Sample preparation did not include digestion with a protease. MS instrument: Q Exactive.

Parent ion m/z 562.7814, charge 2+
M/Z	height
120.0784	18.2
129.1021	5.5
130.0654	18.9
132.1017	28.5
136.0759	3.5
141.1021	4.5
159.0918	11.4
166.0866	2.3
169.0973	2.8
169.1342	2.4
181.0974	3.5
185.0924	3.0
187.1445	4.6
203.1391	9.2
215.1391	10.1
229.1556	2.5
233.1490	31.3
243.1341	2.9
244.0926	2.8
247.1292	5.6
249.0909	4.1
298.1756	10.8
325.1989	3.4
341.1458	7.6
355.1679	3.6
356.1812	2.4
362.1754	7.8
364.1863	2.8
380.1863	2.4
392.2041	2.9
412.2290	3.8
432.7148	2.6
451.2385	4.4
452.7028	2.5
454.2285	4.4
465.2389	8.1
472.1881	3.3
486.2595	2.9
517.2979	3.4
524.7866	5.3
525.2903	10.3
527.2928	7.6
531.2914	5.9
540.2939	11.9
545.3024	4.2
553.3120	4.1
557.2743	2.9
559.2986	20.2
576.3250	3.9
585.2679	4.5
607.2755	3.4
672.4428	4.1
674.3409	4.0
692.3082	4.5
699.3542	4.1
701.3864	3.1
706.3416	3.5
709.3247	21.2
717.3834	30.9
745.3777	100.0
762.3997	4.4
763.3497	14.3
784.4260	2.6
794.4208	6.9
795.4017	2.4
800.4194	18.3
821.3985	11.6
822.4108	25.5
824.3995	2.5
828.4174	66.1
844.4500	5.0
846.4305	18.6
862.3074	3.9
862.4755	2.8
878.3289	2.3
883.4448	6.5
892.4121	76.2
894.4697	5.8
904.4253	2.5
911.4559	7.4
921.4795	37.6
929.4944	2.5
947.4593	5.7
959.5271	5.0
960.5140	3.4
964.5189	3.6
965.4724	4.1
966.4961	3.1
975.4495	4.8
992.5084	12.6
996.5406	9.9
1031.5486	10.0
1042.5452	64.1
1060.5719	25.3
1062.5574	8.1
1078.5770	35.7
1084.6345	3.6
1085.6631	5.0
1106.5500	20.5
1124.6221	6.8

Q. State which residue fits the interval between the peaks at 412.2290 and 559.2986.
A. The gap comes to 147.0696. The residue that fits is phenylalanine (F), residue mass 147.0684.

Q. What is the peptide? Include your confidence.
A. APRSFWM(ox)TL, 99%

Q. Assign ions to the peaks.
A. 120.0784 (imm(F)), 132.1017 (y1+), 141.1021 (a2+), 159.0918 (imm(W)), 169.0973 (b2+), 215.1391 (y2-H2O+), 233.1490 (y2+), 325.1989 (b3+), 362.1754 (y3-H2O+), 364.1863 (b6-H2O++), 380.1863 (y3+), 412.2290 (b4+), 559.2986 (b5+), 674.3409 (int(PRSFW)), 717.3834 (a6+), 745.3777 (b6+), 828.4174 (b7-CH4SO+), 892.4121 (b7+), 975.4495 (b8-H2O+)

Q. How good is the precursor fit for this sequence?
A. That is an error of -0.2 ppm, since the calculated m/z is 562.7815.

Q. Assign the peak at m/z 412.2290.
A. The peak at m/z 412.2290 is the ion b4+, which here means the first 4 residues (APRS), charge 1+.